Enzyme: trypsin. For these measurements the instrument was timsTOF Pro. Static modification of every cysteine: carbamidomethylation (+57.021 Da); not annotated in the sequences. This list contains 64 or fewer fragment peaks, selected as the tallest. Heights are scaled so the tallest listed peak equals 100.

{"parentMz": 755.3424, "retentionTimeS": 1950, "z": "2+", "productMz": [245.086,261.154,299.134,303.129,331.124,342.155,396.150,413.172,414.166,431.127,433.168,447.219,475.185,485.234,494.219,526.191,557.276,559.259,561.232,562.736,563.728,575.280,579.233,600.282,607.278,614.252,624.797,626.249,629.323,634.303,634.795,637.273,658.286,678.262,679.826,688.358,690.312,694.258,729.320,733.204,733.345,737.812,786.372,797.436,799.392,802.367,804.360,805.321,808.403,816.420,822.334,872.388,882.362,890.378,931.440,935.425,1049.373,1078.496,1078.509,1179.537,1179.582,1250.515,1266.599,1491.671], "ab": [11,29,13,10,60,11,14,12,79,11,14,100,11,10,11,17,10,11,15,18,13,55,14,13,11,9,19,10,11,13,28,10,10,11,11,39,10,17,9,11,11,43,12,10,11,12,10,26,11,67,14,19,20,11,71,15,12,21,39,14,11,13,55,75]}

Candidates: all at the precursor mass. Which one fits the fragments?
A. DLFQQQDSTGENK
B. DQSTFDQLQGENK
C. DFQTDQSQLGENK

B

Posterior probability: 0.99
Peak labels: y_4 447.219 | b_4-H2O 414.166 | y_8 931.440 | y_7 816.420 | b_3 331.124 | y_5 575.280 | y_11 1266.599 | y_9 1078.509 | y_6 688.358 | y_2 261.154 | y_11-H2O 2+ 624.797 | b_6 694.258 | b_5-H2O 561.232 | b_8 935.425 | b_5 579.233 | b_7 822.334 | y_7-NH3 799.392 | y_10 1179.582 | a_3 303.129 | int(DQLQ) 485.234 | y_5-H2O 557.276